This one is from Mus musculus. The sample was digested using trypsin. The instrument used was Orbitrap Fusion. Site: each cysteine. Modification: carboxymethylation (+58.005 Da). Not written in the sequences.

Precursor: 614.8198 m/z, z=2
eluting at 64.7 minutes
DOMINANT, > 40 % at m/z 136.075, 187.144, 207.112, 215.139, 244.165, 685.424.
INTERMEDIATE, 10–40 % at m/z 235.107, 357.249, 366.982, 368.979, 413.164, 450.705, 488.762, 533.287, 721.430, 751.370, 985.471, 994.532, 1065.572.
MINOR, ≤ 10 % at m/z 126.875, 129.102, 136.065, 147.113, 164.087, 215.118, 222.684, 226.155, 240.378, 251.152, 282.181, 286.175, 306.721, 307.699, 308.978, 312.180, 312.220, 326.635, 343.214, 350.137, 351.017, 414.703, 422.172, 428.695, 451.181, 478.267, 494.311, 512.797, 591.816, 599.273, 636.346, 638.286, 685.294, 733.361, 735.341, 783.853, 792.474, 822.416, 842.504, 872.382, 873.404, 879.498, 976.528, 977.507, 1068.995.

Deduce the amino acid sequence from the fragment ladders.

The precursor sits at m/z 614.8198 with charge 2+, so the neutral mass is 1227.625 Da.

y fragments, read from the C-terminus, starting with one water and one proton (19.018):
y1 147.113: +128.095 = K
y2 244.165: +97.052 = P
y3 357.249: +113.084 = L/I
y4 494.311: +137.062 = H
y6 721.430: +227.119 = a gap, perhaps A + R, or L/I + N, or Q + V
y7 792.474: +71.044 = A
y8 879.498: +87.024 = S
y9 994.532: +115.034 = perhaps D
y10 1065.572: +71.040 = A
MH+ exceeds the last y ion by 163.06, corresponding to Y

The b-ion series, read from the N-terminus, with a start of 1.007 (one proton):
b2 235.107: +234.100 = a gap, perhaps A + Y, or F + S, or H + P
b3 350.137: +115.030 = perhaps D
b? 735.341: +385.204 = a gap that this step does not resolve
b? 872.382: +137.041 = H
b? 985.471: +113.089 = L/I
Step from the final b ion to the whole peptide (MH+ - H2O): 225.15 = a gap, perhaps K + P

Sequence with mass gaps: YA{115.030}SA{227.119}HLPK. L is written for L/I.

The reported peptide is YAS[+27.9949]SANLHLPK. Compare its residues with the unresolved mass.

115.030 = S[+27.9949] (calculated 115.027)
227.119 = NL (calculated 227.127)
The peptide's calculated mass is 1227.625 Da.

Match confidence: high, 90%
Peaks accounted for: y1 at 147.113, y2 at 244.165, y3 at 357.249, y4 at 494.311, y6 at 721.430, y7 at 792.474, y8 at 879.498, y9 at 994.532, y10 at 1065.572, y10(2+) at 533.287, b2 at 235.107, b3 at 350.137, b7 at 735.341, b8 at 872.382, b9 at 985.471, y1-H2O at 129.102, y2-H2O at 226.155, y9-H2O at 976.528, y9-NH3 at 977.507, y9-H2O(2+) at 488.762, a2 at 207.112, int. LH at 251.152, immonium Y at 136.075